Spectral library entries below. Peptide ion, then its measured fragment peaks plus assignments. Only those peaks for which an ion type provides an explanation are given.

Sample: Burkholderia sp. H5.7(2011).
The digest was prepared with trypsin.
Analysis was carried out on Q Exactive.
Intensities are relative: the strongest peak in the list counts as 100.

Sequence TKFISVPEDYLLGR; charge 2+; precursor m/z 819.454
[120.081]=7 immonium F
[136.075]=7 immonium Y
[175.119]=4 y1
[230.150]=26 b2
[233.165]=5 int. FI-CO
[261.159]=5 int. FI
[377.218]=21 b3
[621.370]=15 y5
[676.406]=5 b6
[962.494]=100 y8
[1148.600]=52 y10
[1261.676]=24 y11
[1408.750]=32 y12
How sure: 99%

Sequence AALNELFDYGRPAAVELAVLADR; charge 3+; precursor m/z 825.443
[175.119]=21 y1
[185.129]=4 int. AL
[216.098]=3 int. NE-CO
[226.083]=3 int. NE-H2O
[228.135]=14 int. LN
[244.093]=13 int. NE
[256.166]=10 b3
[299.172]=2 int. ALN
[357.176]=16 int. LNE
[361.183]=5 y3
[370.207]=4 b4
[428.215]=3 int. ALNE
[474.268]=8 y4
[482.224]=11 b5-NH3
[499.251]=12 b5
[573.338]=9 y5
[595.310]=4 b6-NH3
[612.330]=4 b6
[644.377]=12 y6
[719.415]=12 y14(2+)
[719.914]=15 y14(2+)+i
[757.461]=11 y7
[800.945]=47 y15(2+)
[801.448]=50 y15(2+)+i
[858.457]=27 y16(2+)
[858.960]=37 y16(2+)+i
[886.505]=9 y8
[923.487]=3 y17-NH3(2+)
[931.996]=57 y17(2+)
[932.495]=100 y17(2+)+i
[985.559]=5 y9
[988.538]=42 y18(2+)
[989.037]=68 y18(2+)+i
[1044.040]=4 y19-H2O(2+)
[1044.560]=8 y19-NH3(2+)
[1053.058]=18 y19(2+)
[1053.559]=42 y19(2+)+i
[1056.594]=4 y10
[1101.567]=3 y20-NH3(2+)
[1110.089]=26 y20(2+)
[1110.582]=63 y20(2+)+i
[1224.699]=19 y12
How sure: 99%